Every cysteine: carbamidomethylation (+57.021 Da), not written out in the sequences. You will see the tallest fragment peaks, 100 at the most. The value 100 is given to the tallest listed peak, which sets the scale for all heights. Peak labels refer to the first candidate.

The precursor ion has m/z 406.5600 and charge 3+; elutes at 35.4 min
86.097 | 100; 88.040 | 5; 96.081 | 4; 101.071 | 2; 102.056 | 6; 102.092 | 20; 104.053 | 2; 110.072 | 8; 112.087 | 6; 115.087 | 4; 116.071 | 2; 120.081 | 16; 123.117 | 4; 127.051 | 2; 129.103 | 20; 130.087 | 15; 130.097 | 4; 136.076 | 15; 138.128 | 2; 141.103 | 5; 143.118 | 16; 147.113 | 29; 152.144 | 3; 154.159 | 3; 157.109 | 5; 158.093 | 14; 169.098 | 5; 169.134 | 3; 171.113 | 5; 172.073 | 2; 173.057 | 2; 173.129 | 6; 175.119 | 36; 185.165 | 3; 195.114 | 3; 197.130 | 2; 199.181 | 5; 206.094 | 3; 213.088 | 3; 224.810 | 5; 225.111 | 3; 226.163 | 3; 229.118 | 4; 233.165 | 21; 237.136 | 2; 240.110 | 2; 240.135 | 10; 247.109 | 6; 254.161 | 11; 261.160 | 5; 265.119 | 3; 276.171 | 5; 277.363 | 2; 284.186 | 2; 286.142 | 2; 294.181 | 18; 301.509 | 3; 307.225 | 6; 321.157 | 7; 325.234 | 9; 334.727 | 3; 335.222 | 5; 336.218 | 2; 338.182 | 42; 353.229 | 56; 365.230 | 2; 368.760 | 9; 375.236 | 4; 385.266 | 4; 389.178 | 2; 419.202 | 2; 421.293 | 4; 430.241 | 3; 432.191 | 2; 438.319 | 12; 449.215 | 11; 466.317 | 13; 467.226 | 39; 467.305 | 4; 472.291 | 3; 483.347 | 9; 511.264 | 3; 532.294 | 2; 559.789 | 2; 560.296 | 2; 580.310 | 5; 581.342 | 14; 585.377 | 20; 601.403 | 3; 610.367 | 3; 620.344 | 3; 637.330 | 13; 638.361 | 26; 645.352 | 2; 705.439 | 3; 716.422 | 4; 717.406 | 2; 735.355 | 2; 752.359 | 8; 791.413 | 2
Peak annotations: y1 +R 175.119, y2 +Y 338.182, y3 +E 467.226, y4 +L 580.310, y5 +G 637.330, y6 +D 752.359, b2 +RP 254.161, b3 +V 353.229, b4 +I 466.317, b5 +D 581.342, b6 +G 638.361, y1-H2O 157.109, y1-NH3 158.093, y2-NH3 321.157, y3-H2O 449.215, y3-H2O++ 225.111, b2-NH3 237.136, b3-H2O 335.222, a3 325.234, a4 438.319, a6 610.367, int(GL-CO) 143.118, int(PV-CO) 169.134, int(GL) 171.113, int(DG) 173.057, int(PV) 197.130, int(ID) 229.118, int(IDG) 286.142, immonium L/I 86.097, immonium D 88.040, immonium E 102.056, immonium R-NH3 112.087, immonium Y 136.076
Top hit: RPVIDGLEYR (99%)
PTMs: none; Theoretical neutral mass: 1216.6564 Da; Share of listed intensity explained: 57%; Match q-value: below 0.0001; Observed mass: 1216.658 Da

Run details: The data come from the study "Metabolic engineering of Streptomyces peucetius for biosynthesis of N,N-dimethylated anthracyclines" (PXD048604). The sample under study is from Streptomyces peucetius subsp. caesius. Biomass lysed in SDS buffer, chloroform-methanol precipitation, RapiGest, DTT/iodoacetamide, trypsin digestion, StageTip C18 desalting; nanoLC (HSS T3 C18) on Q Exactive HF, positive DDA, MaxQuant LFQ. Peptides were produced with trypsin as the protease. The instrument in this experiment was Q Exactive HF; ions were fragmented by HCD.